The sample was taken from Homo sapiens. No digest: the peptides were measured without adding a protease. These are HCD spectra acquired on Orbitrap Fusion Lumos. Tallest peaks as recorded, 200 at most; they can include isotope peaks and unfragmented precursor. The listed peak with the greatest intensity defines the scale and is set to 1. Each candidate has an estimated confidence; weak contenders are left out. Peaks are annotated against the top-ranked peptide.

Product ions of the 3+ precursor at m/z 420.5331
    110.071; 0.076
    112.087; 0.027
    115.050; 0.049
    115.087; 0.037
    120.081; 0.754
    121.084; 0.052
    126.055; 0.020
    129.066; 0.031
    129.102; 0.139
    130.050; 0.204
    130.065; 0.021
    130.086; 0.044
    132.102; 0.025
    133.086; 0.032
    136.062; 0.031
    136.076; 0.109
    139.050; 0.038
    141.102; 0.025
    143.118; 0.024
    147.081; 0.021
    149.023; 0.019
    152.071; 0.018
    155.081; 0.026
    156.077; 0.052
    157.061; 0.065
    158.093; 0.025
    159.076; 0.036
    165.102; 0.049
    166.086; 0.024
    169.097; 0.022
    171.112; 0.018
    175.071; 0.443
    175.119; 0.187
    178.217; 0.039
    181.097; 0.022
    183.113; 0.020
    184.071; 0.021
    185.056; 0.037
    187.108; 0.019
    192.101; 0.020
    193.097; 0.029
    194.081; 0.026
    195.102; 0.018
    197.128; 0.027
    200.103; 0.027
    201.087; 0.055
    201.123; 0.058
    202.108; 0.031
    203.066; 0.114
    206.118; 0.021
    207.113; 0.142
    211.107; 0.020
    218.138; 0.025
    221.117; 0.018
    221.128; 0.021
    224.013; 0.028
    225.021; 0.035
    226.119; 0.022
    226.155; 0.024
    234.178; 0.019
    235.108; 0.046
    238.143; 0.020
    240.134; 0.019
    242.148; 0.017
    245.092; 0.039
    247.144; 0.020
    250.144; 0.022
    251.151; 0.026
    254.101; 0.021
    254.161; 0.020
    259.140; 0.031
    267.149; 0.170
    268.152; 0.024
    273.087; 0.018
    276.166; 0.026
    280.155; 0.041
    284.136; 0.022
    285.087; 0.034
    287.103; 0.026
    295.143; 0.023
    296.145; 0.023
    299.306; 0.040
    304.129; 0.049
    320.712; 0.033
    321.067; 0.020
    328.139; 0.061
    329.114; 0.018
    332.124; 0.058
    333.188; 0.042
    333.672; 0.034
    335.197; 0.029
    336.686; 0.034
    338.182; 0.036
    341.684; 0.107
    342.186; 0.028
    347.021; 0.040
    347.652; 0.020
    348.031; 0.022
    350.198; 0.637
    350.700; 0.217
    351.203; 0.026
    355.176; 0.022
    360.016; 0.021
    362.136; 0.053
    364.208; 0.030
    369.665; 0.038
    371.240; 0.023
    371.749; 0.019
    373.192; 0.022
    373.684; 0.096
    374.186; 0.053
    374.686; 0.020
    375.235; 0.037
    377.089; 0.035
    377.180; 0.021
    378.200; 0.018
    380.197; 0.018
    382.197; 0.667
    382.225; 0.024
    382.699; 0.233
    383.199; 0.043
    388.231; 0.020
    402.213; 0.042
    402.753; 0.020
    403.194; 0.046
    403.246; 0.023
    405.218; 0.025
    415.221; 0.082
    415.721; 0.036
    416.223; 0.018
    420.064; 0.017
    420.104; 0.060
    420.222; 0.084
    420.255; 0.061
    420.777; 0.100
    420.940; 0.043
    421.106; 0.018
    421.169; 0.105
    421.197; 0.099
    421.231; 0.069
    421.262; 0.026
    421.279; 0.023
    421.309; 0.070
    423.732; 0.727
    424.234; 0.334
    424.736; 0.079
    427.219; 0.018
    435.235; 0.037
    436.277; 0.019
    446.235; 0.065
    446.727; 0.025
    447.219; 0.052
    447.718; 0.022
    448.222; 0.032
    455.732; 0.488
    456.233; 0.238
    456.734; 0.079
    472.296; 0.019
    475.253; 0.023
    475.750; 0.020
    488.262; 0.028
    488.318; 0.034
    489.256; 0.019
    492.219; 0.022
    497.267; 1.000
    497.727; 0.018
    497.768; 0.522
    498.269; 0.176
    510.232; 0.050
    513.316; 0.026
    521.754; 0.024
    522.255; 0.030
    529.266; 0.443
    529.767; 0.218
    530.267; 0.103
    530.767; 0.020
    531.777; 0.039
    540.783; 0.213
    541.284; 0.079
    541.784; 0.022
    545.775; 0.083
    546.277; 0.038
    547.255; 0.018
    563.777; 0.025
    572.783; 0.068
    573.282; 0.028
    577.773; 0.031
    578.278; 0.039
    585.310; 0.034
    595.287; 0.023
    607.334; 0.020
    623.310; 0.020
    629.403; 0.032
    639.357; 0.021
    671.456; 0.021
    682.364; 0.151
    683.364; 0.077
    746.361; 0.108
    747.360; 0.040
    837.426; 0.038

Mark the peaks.
175.12 y1, 276.17 y2, 510.23 y4, 333.67 y5++, 382.20 y6++, 455.73 y7++, 529.27 y8++, 572.78 y9++, 203.07 b2, 158.09 y1-NH3, 259.14 y2-NH3, 446.24 y4-CH4SO, 492.22 y4-H2O, 746.36 y6-NH3, 350.20 y6-CH4SO++, 373.19 y6-H2O++, 373.68 y6-NH3++, 423.73 y7-CH4SO++, 446.73 y7-H2O++, 447.22 y7-NH3++, 497.27 y8-CH4SO++, 540.78 y9-CH4SO++, 563.78 y9-H2O++, 185.06 b2-H2O, 332.12 b3-H2O, 175.07 a2, 488.26 int FPRS, 112.09 imm R-NH3, 120.08 imm F, 121.08 imm F isotope, 350.70 y6-CH4SO++ isotope, 351.20 y6-CH4SO++ 2nd isotope, 374.19 y6-NH3++ isotope, 374.69 y6-NH3++ 2nd isotope, 382.70 y6++ isotope, 383.20 y6++ 2nd isotope, 424.23 y7-CH4SO++ isotope, 424.74 y7-CH4SO++ 2nd isotope, 447.72 y7-NH3++ isotope, 456.23 y7++ isotope, 456.73 y7++ 2nd isotope, 497.77 y8-CH4SO++ isotope, 498.27 y8-CH4SO++ 2nd isotope, 529.77 y8++ isotope, 530.27 y8++ 2nd isotope, 530.77 y8++ 3rd isotope, 541.28 y9-CH4SO++ isotope, 541.78 y9-CH4SO++ 2nd isotope, 573.28 y9++ isotope, 747.36 y6-NH3 isotope

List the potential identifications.
DSFFPRSM[Oxidation]TR (firm)

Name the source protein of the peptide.
StAR-related lipid transfer protein 5 (STARD5, Q9NSY2), residues 190 to 199.

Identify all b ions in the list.
b2.

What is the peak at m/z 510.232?
That peak, m/z 510.232, is y4: the last 4 residues (SMTR), charge 1+.